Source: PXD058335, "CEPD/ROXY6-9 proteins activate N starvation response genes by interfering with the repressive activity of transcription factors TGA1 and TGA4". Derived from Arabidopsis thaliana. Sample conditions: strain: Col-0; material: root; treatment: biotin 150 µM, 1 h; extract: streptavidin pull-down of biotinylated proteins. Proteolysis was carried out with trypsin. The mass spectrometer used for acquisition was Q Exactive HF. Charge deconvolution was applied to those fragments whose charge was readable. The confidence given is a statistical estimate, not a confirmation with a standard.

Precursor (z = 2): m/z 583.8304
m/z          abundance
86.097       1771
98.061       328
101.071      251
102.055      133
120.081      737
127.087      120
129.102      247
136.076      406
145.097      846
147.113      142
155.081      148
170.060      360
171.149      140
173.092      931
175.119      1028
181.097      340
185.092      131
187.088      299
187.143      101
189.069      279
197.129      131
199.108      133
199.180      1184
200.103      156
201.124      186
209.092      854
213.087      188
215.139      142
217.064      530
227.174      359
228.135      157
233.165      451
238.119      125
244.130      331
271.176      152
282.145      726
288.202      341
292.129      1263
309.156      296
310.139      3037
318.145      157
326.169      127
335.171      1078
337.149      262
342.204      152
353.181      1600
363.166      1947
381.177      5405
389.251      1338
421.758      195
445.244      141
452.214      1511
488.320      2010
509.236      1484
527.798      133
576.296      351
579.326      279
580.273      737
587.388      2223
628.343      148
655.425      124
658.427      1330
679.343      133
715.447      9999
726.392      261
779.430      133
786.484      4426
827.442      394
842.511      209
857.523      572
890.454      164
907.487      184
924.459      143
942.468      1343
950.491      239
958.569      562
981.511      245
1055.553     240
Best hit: (pyro)-QPTAAGAVVTLR 0.99
Modified residues: cyclisation to pyroglutamate on the N-terminus
Formula: C51H87N15O16
Precursor mass error: +0.6 ppm
Residues the ladder does not order: Q1-P2
Fragment ions:
175.119: y1
288.202: y2
389.251: y3
488.320: y4
587.388: y5
658.427: y6
715.447: y7
786.484: y8
857.523: y9
958.569: y10
209.092: b2
310.139: b3
381.177: b4
452.214: b5
509.236: b6
580.273: b7
679.343: b8
271.176: y2-NH3
292.129: b3-H2O
363.166: b4-H2O
181.097: a2
282.145: a3
353.181: a4
145.097: TA-CO internal
155.081: TA-H2O internal
173.092: TA internal
187.143: TL-CO internal
197.129: TL-H2O internal
199.108: PT internal
200.103: AAG internal
201.124: VT internal
215.139: TL internal
228.135: GAV internal
244.130: TAA internal
86.097: immonium L/I
101.071: immonium Q